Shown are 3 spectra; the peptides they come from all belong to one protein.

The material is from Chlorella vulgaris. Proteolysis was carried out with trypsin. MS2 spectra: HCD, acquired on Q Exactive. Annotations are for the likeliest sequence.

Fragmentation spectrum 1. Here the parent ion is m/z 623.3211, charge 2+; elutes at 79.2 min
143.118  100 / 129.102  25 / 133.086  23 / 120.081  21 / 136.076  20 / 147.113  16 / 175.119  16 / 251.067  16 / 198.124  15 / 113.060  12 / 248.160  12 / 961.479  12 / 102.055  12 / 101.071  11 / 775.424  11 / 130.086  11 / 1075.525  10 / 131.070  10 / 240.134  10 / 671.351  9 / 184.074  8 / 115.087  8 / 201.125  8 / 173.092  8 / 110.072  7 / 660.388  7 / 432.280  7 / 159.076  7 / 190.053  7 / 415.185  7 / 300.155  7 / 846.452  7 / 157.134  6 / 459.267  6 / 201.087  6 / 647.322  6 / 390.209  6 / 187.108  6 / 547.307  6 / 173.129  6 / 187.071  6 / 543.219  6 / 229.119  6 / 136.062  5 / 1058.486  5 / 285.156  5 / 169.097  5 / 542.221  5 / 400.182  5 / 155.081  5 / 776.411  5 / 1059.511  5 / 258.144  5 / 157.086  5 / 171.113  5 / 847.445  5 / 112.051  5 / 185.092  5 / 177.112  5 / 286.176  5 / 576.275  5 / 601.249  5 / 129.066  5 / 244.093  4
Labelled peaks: {"y1": 147.11, "y2": 248.16, "y4": 432.28, "y5": 547.31, "y6": 660.39, "y7": 775.42, "y8": 846.45, "y9": 961.48, "y10": 1075.53, "b1": 171.11, "b2": 285.16, "b3": 400.18, "y1-H2O": 129.10, "y1-NH3": 130.09, "y10-NH3": 1058.49, "a1": 143.12, "int. ALT": 286.18, "int. ADI": 300.16, "int. DADI": 415.19}
Possible identities:
  (+57.02)-LNDADIDALTK - 85%

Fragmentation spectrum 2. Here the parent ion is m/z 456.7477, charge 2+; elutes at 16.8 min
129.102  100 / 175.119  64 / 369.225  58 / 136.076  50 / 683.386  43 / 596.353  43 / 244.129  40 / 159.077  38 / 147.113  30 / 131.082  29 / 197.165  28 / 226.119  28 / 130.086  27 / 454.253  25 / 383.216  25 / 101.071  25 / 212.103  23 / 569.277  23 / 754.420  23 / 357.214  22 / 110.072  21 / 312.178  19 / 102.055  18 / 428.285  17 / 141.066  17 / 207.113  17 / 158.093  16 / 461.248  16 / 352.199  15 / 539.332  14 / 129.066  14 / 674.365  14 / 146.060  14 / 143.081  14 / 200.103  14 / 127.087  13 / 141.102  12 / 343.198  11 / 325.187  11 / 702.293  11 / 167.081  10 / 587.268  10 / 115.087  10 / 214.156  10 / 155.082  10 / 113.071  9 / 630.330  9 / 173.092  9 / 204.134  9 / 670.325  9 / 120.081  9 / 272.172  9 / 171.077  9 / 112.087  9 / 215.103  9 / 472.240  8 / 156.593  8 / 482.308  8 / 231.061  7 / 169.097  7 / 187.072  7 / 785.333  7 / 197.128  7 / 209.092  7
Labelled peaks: {"y1": 175.12, "y2": 272.17, "y3": 369.23, "y4": 482.31, "y5": 539.33, "y6": 596.35, "y7": 683.39, "y8": 754.42, "b2": 159.08, "y1-NH3": 158.09, "y3-NH3": 352.20, "b2-H2O": 141.07, "b3-H2O": 212.10, "a2": 131.08, "int. GGLP": 325.19, "imm R-NH3": 112.09}
Possible identities:
  ASASGGLPPR - 99%

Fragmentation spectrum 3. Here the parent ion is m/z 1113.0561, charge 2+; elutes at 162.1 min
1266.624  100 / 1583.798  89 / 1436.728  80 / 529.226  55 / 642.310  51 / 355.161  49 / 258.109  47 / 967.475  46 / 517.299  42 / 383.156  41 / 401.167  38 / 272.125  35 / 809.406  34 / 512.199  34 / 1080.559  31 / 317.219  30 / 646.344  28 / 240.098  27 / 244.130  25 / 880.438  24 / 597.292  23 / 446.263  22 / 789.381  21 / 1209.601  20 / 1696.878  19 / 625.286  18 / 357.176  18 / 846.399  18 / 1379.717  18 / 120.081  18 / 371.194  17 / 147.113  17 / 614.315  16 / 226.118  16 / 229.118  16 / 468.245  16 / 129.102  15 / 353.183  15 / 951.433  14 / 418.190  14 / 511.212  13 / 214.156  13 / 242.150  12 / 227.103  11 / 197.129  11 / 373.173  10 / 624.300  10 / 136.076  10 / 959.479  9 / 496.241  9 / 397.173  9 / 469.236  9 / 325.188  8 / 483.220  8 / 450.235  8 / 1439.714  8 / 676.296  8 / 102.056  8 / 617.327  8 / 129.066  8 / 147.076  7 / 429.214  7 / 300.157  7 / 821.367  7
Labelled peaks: {"y1": 147.11, "y3": 317.22, "y4": 446.26, "y5": 517.30, "y6": 646.34, "y7": 809.41, "y8": 880.44, "y9": 967.48, "y10": 1080.56, "y11": 1209.60, "y12": 1266.62, "y13": 1379.72, "y14": 1436.73, "y15": 1583.80, "y16": 1696.88, "b3": 272.13, "b4": 401.17, "b5": 529.23, "b6": 642.31, "b7": 789.38, "b8": 846.40, "b9": 959.48, "y1-H2O": 129.10, "b4-H2O": 383.16, "b5-H2O": 511.21, "b5-NH3": 512.20, "b6-H2O": 624.30, "b6-NH3": 625.29, "a3": 244.13, "a4": 373.17, "a6": 614.32, "int. QI-CO": 214.16, "int. VE": 229.12, "int. EQ-H2O": 240.10, "int. QI": 242.15, "int. EQ": 258.11, "int. LGE": 300.16, "int. EQI-H2O": 353.18, "int. VEQ": 357.18, "int. EQI": 371.19, "imm E": 102.06, "imm F": 120.08, "imm Y": 136.08}
Possible identities:
  N(+0.98)GVEQIFGLGELSAYEAEGLK - 98%

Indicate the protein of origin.
Malate dehydrogenase (D9Q98_004174, A0A9D4TRC9).

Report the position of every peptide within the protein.
ASASGGLPPR (20-29), LNDADIDALTK (224-234), NGVEQIFGLGELSAYEAEGLK (303-323).

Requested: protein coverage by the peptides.
Covered residues: 42/344 (12%).